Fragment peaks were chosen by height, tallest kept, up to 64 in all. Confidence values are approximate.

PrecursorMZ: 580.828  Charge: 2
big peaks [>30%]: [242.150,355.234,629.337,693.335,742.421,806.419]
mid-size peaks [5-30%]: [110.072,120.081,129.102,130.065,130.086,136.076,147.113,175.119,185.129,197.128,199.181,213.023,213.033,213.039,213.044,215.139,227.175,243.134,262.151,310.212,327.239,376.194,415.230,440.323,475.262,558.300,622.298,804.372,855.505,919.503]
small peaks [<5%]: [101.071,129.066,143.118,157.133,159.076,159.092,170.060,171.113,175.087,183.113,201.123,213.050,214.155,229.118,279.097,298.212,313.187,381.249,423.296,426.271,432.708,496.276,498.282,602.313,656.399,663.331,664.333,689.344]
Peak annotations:
175.12 y_1
262.15 y_2
376.19 y_3
475.26 y_4
622.30 y_5
693.34 y_6
806.42 y_7
919.50 y_8
129.07 b_2
242.15 b_3
355.23 b_4
558.30 y_5-CH4SO
629.34 y_6-CH4SO
742.42 y_7-CH4SO
855.51 y_8-CH4SO
101.07 a_2
214.16 a_3
327.24 a_4
157.13 internal-AL-CO
185.13 internal-AL
199.18 internal-LL-CO
227.18 internal-LL
298.21 internal-ALL
Possible identities:
1) GALLLAM(ox)VNSR | 0.99
Chemical formula: C49H89N15O15S
Theoretical neutral mass: 1159.6383 Da
Share of listed intensity explained: 67%

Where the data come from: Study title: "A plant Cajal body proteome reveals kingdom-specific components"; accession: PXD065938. Derived from Nicotiana benthamiana. Recorded for this sample: material: leaf; extract: streptavidin-enriched biotinylated proteins; treatment: biotin labelling; method: Q Exactive HF, top7; pooled peak list. The proteins were cleaved with trypsin. These are deconvoluted peaks, so an ion of higher charge, the precursor included, can appear at its 1+ m/z.